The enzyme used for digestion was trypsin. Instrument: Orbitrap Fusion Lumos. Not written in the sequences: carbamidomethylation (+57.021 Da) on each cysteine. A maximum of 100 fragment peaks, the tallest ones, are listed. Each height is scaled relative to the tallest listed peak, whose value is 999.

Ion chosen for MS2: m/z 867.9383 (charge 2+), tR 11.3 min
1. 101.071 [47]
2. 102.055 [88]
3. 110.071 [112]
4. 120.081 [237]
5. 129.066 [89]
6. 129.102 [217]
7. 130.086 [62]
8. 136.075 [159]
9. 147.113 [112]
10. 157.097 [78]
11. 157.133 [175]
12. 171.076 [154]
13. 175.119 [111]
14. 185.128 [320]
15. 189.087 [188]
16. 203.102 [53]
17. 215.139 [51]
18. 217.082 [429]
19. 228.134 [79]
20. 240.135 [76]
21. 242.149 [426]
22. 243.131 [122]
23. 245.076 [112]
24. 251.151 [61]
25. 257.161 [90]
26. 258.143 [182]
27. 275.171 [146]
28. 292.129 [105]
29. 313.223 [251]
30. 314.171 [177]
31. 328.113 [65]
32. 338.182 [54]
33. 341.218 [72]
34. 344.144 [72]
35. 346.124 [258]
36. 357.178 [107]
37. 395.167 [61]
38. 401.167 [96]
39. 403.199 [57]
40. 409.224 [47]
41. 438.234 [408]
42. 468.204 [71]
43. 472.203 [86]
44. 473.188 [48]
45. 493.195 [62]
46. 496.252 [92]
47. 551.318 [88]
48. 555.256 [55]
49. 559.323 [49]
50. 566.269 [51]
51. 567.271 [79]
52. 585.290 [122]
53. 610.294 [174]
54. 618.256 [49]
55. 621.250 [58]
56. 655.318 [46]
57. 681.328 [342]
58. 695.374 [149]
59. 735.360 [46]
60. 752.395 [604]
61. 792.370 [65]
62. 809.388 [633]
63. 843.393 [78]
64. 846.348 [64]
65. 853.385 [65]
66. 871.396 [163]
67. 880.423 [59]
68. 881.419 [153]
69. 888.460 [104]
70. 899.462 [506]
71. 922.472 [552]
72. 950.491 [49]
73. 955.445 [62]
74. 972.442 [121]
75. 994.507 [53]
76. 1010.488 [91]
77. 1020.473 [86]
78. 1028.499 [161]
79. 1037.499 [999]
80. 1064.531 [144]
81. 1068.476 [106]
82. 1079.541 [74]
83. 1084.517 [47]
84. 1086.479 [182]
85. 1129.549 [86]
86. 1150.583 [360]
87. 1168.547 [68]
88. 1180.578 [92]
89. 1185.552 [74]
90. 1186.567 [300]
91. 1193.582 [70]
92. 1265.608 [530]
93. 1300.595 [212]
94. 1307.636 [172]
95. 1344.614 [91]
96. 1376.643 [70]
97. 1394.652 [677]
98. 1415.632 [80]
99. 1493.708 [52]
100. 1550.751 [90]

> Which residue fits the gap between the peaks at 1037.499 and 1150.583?
Observed 113.084, residue mass 113.084, matched to leucine or isoleucine (L/I).

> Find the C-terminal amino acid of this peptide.
R = arginine.

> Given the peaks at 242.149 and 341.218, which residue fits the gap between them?
The separation is 99.069, consistent with valine (V) at residue mass 99.068.

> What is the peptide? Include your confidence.
IAGVEDIDIQANSAYR
How sure: 99%

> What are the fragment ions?
175.119 -> y1; 338.182 -> y2; 496.252 -> y4; 610.294 -> y5; 681.328 -> y6; 809.388 -> y7; 922.472 -> y8; 1037.499 -> y9; 1150.583 -> y10; 1265.608 -> y11; 1394.652 -> y12; 1493.708 -> y13; 1550.751 -> y14; 185.128 -> b2; 242.149 -> b3; 341.218 -> b4; 585.290 -> b6; 792.370 -> y7-NH3; 1020.473 -> y9-NH3; 1376.643 -> y12-H2O; 567.271 -> b6-H2O; 157.133 -> a2; 313.223 -> a4; 129.066 -> int AG; 129.102 -> int GV-CO; 157.097 -> int GV; 217.082 -> int ED-CO; 228.134 -> int AGV; 245.076 -> int ED; 344.144 -> int VED; 357.178 -> int DIQ; 401.167 -> int GVED; 473.188 -> int EDID; 101.071 -> imm(Q); 102.055 -> imm(E); 136.075 -> imm(Y)

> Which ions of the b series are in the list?
b2, b3, b4 and b6.

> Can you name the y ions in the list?
y1, y2, y4, y5, y6, y7, y8, y9, y10, y11, y12, y13 and y14.

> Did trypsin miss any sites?
No.

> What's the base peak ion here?
The ion at m/z 1037.499 is y9, corresponding to the last 9 residues (DIQANSAYR), charge 1+.